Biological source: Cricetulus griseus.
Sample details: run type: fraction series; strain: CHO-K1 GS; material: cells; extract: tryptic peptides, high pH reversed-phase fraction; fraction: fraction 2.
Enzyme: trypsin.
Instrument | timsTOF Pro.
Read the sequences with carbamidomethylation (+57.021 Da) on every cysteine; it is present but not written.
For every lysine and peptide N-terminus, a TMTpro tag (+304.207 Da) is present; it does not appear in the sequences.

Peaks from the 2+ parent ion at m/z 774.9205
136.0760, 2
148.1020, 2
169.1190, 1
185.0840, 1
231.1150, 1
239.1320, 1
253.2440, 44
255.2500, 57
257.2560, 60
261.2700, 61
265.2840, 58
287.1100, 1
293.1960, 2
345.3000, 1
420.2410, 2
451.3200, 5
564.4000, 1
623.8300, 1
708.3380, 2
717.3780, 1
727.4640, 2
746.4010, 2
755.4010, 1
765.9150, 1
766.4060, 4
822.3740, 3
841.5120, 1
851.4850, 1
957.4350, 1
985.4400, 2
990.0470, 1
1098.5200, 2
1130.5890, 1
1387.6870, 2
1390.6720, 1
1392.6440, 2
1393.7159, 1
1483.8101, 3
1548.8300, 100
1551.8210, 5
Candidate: DCQNYIK
Conf.: 0.90
Chemical formula: C55[13C]14H111N13[15N]4O20S
Calculated monoisotopic mass: 1547.8263 Da
Matched intensity: 29%
Bond coverage: 5 of 6
Neutral mass: 1547.826 Da
Interpreted peaks:
- y1, 451.3200
- y2, 564.4000
- y3, 727.4640
- y4, 841.5120
- b1, 420.2410
- b3, 708.3380
- b4, 822.3740
- b5, 985.4400
- b6, 1098.5200
- prec-18^2, 765.9150
- prec-17^2, 766.4060
- prec, 1548.8300
- imm(Y), 136.0760